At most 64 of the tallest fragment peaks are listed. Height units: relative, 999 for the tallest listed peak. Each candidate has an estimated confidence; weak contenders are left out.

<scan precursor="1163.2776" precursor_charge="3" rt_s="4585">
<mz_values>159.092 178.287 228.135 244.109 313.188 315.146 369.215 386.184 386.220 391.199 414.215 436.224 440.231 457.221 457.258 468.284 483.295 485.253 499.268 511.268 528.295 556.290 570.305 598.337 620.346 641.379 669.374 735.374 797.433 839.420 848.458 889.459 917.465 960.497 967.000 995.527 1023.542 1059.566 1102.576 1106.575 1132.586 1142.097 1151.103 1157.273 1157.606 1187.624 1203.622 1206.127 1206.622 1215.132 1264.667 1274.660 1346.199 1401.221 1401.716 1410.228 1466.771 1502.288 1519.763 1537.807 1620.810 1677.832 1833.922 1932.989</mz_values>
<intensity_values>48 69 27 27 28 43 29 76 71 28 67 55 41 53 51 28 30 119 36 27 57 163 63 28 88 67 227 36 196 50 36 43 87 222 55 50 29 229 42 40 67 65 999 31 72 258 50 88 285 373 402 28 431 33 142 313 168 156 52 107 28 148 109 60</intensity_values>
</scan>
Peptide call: AVGWAALQYVQPGTIVGVGTGSTAAHFIDALGTMK (prob. 99%)
Monoisotopic mass: 3486.7970 Da | Share of listed intensity explained: 95% | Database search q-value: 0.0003 | Organism: Escherichia coli | Order not fixed by the main ion series: A1-V2, G13-T14, G17-V18, G21-T23, A30-L31, G32-K35
Labelled peaks: 436.22 [y4], 620.35 [y6], 735.37 [y7], 848.46 [y8], 995.53 [y9], 1132.59 [y10], 1203.62 [y11], 1274.66 [y12], 1519.76 [y15], 1620.81 [y16], 1677.83 [y17], 839.42 [y17(2+)], 1833.92 [y19], 917.47 [y19(2+)], 1932.99 [y20], 967.00 [y20(2+)], 1023.54 [y21(2+)], 1102.58 [y23(2+)], 1151.10 [y24(2+)], 1215.13 [y25(2+)], 1264.67 [y26(2+)], 1346.20 [y27(2+)], 1410.23 [y28(2+)], 1466.77 [y29(2+)], 1502.29 [y30(2+)], 1537.81 [y31(2+)], 1106.58 [y33(3+)], 228.14 [b3], 414.22 [b4], 485.25 [b5], 556.29 [b6], 669.37 [b7], 797.43 [b8], 960.50 [b9], 1059.57 [b10], 1187.62 [b11], 1142.10 [y24-H2O(2+)], 1206.13 [y25-H2O(2+)], 1206.62 [y25-NH3(2+)], 1401.22 [y28-H2O(2+)], 1401.72 [y28-NH3(2+)], 386.22 [a4], 457.26 [a5], 528.30 [a6], 641.38 [a7], 1157.27 [precursor-H2O(3+)], 1157.61 [precursor-NH3(3+)], 244.11 [int. GW], 313.19 [int. ALQ], 315.15 [int. GWA], 369.22 [int. PGTI], 386.18 [int. GWAA], 391.20 [int. QYV], 468.28 [int. PGTIV], 159.09 [Imm-W]

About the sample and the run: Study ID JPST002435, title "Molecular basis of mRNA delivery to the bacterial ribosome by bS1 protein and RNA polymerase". Organism of origin: Escherichia coli. Experimental condition: fraction: peptide SEC fraction 5. The digest was prepared with trypsin. Instrument: Orbitrap Fusion Lumos; fragmentation: HCD.